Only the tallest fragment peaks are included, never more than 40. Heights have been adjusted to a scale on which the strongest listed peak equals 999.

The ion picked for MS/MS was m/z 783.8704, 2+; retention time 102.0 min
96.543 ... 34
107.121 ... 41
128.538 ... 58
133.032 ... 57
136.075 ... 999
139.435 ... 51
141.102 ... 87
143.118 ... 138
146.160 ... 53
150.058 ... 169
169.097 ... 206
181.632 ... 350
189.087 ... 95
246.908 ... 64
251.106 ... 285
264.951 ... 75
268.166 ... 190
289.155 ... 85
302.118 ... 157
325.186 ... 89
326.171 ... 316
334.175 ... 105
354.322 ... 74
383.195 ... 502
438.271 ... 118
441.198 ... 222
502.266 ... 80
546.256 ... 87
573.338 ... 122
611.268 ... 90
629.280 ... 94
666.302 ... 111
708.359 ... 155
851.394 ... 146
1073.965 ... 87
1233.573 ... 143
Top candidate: GIYPAVDPLDSTSTM - fairly high
PTMs: none | Formula: C68H107N15O25S | Calculated mass: 1565.7283 Da | Error: -1.3 ppm | Share of listed intensity explained: 57% | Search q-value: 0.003 | Protein match: ATP synthase subunit beta, chloroplastic (atpB, P19366) | Protein positions: 360-374 | Precursor neutral mass: 1565.726 Da | Order not fixed by the main ion series: G1-Y3, P4-A5, V6-D7, P8-S13
Labelled peaks: 150.058 is y1 +M | 251.106 is y2 +T | 851.394 is y8 | 1233.573 is y12 | 334.175 is b3 +GIY | 502.266 is b5 +PA | 143.118 is a2 | 268.166 is internal PAV | 326.171 is internal DPL | 383.195 is internal PAVD | 441.198 is internal DPLD | 136.075 is immonium Y

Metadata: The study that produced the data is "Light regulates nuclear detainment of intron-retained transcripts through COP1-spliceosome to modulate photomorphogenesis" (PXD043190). Biological source: Arabidopsis thaliana. For digestion, trypsin was used. Tandem mass spectra were obtained on Orbitrap Fusion by means of HCD fragmentation.